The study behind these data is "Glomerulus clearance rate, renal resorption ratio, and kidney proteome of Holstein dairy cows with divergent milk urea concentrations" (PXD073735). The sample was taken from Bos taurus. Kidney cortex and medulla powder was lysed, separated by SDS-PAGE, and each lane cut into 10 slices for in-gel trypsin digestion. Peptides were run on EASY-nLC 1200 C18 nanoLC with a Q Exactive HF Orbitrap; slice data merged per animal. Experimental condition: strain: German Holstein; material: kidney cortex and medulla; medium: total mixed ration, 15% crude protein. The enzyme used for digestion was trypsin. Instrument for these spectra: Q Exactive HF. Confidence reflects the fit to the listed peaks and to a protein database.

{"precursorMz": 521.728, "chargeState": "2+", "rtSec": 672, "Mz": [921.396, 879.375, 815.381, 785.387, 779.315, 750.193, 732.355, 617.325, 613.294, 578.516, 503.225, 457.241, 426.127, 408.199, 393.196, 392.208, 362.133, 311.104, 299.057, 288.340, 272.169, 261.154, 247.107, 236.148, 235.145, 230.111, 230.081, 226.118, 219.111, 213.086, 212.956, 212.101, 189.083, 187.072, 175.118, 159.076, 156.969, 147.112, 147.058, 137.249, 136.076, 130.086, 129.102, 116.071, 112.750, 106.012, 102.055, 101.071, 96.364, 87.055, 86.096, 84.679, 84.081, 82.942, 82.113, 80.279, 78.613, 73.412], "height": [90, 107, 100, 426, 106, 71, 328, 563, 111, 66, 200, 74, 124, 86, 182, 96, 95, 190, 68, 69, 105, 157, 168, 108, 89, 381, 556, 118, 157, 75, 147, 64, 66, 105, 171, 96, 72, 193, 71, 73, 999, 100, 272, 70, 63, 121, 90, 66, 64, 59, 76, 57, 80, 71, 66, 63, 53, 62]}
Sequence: YM(ox)DPQSASK (confident)
Modifications: oxidation on M2
Monoisotopic mass: 1041.4437 Da
Matched intensity: 41%
Cleavages seen: 5 of 8
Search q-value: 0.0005
Protein's organism: Bos taurus
Precursor neutral mass: 1041.441 Da
Annotated peaks: imm. K-NH3 = 84.081, imm. Q = 101.071, y_1-H2O = 129.102, y_1-NH3 = 130.086, imm. Y = 136.076, y_1 = 147.112, b_2-CH4SO = 247.107, b_2 = 311.104, b_3-CH4SO = 362.133, y_4 = 392.208, b_3 = 426.127, y_6 = 617.325, y_7 = 732.355, y_8-CH4SO = 815.381, y_8 = 879.375